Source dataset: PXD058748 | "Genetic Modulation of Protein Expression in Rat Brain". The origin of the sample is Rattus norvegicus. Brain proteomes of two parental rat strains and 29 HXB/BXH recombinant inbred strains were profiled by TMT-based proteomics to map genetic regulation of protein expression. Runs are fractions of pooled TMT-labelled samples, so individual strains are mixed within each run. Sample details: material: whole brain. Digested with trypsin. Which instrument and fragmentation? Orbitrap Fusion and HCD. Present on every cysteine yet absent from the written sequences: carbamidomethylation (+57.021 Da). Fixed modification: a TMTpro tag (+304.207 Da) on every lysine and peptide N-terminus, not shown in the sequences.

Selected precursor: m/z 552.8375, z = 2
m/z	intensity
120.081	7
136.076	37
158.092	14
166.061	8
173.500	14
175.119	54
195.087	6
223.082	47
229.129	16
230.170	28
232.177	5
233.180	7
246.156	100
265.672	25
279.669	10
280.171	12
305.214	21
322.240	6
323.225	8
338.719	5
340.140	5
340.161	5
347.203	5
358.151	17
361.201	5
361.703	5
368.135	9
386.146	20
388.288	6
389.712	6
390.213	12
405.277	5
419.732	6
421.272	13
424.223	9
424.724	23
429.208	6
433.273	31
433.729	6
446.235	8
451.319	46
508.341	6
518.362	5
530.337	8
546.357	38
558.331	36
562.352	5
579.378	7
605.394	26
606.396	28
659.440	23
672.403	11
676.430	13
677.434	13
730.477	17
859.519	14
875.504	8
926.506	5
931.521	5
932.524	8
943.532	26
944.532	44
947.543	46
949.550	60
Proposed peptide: QLIAEAR
Confidence in the match: highly likely, 95%
Also possible: none found
Mods: only the fixed ones; Monoisotopic mass: 1103.6623 Da; Precursor mass error: -1.7 ppm; Intensity explained: 32%; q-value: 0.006
Peak assignments: 158.09 = y1-17, 175.12 = y1, 229.13 = y2-17, 246.16 = y2, 305.21 = intact tag, 405.28 = a1, 429.21 = y4-17, 433.27 = b1, 446.24 = y4, 518.36 = a2, 546.36 = b2, 659.44 = b3, 672.40 = y6, 730.48 = b4, 859.52 = b5